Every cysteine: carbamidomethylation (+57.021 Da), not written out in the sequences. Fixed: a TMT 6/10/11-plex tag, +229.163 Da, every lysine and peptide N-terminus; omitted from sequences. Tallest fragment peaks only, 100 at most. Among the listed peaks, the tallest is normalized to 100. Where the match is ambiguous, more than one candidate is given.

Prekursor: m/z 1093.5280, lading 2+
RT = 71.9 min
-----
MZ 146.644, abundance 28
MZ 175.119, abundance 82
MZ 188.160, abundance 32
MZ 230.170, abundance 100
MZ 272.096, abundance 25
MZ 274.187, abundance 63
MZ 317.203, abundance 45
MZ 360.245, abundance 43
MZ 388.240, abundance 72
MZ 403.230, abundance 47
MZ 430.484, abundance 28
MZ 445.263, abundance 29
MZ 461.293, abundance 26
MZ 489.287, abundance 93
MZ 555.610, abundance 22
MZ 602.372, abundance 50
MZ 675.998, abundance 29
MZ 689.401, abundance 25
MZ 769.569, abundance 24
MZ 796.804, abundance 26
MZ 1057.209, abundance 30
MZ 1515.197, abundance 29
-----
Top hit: SATLSSTESTASGMQDEVR
Match confidence: very likely
Modifications: only the fixed ones | Molecular formula: C84[13C]4H149N24[15N]O37S | Calculated mass: 2185.0371 Da | Mass error: +2.0 ppm | Bond coverage: 8 of 18 | Protein match: A-kinase anchor protein 12 (Akap12, Q9WTQ5) | Protein's organism: Mus musculus | Order not fixed by the main ion series: S6-D16
Fragment assignments:
intact tag: 230.170
b3+: 489.287
y1+: 175.119
b2+: 388.240
y2+: 274.187
b4+: 602.372
y3+: 403.230
b1+: 317.203
a2+: 360.245
a3+: 461.293
b5+: 689.401

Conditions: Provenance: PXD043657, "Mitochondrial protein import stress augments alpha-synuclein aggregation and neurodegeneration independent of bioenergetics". Sample origin: Mus musculus. Sample conditions: material: spinal cord, Triton X-100 insoluble fraction; extract: 0.5% Triton X-100 insoluble fraction. Cleavage enzyme: trypsin. Measurements were performed with Orbitrap Fusion Lumos as the instrument.